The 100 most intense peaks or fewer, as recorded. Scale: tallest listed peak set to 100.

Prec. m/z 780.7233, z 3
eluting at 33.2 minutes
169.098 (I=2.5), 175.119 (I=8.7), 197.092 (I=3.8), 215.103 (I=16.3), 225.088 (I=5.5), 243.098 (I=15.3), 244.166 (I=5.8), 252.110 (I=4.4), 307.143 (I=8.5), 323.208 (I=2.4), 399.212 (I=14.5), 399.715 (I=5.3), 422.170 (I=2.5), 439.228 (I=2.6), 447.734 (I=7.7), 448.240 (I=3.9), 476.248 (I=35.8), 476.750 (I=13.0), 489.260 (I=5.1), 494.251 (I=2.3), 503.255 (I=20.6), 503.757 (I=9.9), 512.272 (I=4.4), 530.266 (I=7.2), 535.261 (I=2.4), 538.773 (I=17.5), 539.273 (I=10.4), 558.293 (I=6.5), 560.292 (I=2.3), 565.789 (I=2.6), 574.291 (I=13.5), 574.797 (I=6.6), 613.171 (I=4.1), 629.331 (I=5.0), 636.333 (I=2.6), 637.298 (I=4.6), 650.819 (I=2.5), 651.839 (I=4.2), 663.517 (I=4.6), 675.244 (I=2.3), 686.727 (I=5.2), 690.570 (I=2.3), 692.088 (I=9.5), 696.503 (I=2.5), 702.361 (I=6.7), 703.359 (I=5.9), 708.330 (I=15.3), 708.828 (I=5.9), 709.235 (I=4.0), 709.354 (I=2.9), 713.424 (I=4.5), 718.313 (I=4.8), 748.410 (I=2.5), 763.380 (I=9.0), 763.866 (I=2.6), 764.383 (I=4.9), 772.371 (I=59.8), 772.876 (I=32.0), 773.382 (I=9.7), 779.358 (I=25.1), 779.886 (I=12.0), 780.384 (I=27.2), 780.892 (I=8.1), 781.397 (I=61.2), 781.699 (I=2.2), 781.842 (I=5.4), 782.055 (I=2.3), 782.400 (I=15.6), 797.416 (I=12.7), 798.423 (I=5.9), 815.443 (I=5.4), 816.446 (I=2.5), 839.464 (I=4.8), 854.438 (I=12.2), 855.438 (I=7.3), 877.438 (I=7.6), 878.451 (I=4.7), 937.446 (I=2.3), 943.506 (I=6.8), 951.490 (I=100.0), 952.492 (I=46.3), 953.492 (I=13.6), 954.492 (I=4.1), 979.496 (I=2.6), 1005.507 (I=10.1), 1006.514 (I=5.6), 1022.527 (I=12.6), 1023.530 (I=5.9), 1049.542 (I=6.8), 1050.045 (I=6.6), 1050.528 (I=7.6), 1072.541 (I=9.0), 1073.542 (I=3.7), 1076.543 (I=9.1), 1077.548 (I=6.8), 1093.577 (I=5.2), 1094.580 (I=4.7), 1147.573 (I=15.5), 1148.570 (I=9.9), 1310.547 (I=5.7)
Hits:
#1 [Acetyl]-AEPPKAPEQEQAAPGPAAGGEAPK: long shot, 35%
Neutral mass: 2339.148 Da
What each peak is:
169.098 internal AP
215.103 a2
225.088 b2-H2O
243.098 b2
244.166 y2
323.208 internal PPK
399.212 y9(2+)
399.715 y9(2+) 13C
476.248 y11(2+)
476.750 y11(2+) 13C
503.255 y12-NH3(2+)
503.757 y12-NH3(2+) 13C
538.773 y13-NH3(2+)
539.273 y13-NH3(2+) 13C
558.293 y6
629.331 y7
636.333 b6
650.819 b12-H2O(2+)
763.380 b15-H2O(2+)
763.866 b15-NH3(2+)
772.371 b15(2+)
772.876 b15(2+) 13C
773.382 b15(2+) 13C2
797.416 y9
798.423 y9 13C
854.438 y10
855.438 y10 13C
951.490 y11
952.492 y11 13C
953.492 y11 13C2
954.492 y11 13C3
1005.507 y12-NH3
1006.514 y12-NH3 13C
1022.527 y12
1023.530 y12 13C
1049.542 y22(2+)
1050.045 y22(2+) 13C
1076.543 y13-NH3
1077.548 y13-NH3 13C
1093.577 y13
1094.580 y13 13C

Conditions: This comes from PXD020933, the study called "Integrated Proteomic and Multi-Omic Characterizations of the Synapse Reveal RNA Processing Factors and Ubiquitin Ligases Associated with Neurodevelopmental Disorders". The study covers Homo sapiens and Mus musculus. The sample: strain: hiPSC-derived induced neurons; material: induced neurons; time: 3 weeks; extract: postsynaptic density fraction. The enzyme used for digestion was trypsin. Instrument used: Q Exactive. Fragmentation used: HCD.